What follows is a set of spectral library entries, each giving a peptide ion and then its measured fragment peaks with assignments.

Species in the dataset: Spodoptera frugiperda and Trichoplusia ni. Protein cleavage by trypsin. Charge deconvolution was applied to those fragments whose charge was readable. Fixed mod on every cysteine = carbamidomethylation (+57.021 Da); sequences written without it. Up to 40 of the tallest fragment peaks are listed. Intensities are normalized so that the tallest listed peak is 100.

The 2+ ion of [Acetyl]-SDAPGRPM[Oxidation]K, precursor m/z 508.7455
110.072[45]
112.040[5]
116.071[5]
129.102[15] y1-H2O
130.050[5] b1
130.086[5] y1-NH3
141.102[4]
147.113[7] y1
158.092[5]
159.076[8]
175.119[18]
212.103[4]
227.066[67] b2-H2O
245.076[13] b2
253.075[17]
253.095[4]
281.070[15]
288.119[7] a3
290.145[5]
311.182[10] int PGR
316.113[6] b3
350.092[4]
368.102[6]
391.202[4] y3
401.178[6]
418.204[10]
451.138[7]
512.209[4]
538.208[4]
540.325[6] y5-CH4SO
547.245[5]
573.281[13]
604.324[10] y5
614.362[6]
620.350[4]
637.378[82] y6-CH4SO
682.352[15]
701.376[100] y6
708.415[10] y7-CH4SO
772.415[10] y7
Match probability: 99%